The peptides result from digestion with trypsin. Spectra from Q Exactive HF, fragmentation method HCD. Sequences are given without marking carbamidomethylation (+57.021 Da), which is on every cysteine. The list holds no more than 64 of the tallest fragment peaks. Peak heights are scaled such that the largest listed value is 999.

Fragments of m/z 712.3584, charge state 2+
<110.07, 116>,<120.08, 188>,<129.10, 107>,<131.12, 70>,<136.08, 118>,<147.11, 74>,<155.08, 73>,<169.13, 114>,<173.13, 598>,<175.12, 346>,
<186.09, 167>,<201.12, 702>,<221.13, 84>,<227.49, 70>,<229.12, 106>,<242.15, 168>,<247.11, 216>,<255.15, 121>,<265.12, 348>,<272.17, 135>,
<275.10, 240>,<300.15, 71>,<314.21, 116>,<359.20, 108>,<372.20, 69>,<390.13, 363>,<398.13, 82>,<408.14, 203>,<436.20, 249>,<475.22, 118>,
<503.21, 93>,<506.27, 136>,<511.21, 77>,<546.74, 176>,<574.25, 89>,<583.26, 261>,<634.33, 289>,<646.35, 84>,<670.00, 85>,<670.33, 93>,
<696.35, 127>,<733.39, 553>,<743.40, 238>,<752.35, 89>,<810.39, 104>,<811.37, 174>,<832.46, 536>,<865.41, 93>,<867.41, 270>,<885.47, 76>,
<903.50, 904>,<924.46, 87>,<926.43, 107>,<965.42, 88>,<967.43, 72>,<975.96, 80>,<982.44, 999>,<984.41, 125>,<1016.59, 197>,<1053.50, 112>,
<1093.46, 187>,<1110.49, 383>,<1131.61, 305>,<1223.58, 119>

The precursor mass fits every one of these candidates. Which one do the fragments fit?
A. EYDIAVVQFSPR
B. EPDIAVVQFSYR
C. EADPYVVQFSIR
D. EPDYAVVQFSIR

Choice A (EYDIAVVQFSPR). In terms of matched b and y ions, the counts are 11 for A, 1 for B, 1 for C and 1 for D.

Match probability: 90%
Marked peaks:
immonium F	120.08
immonium Y	136.08
y1	175.12
internal DI-CO	201.12
internal DI	229.12
y2-NH3	255.15
a2	265.12
y2	272.17
b2-H2O	275.10
internal DIA	300.15
y3	359.20
b3-H2O	390.13
b3	408.14
b4-H2O	503.21
y4	506.27
b5-H2O	574.25
y5	634.33
y6	733.39
y7	832.46
y8	903.50
y9	1016.59
y10	1131.61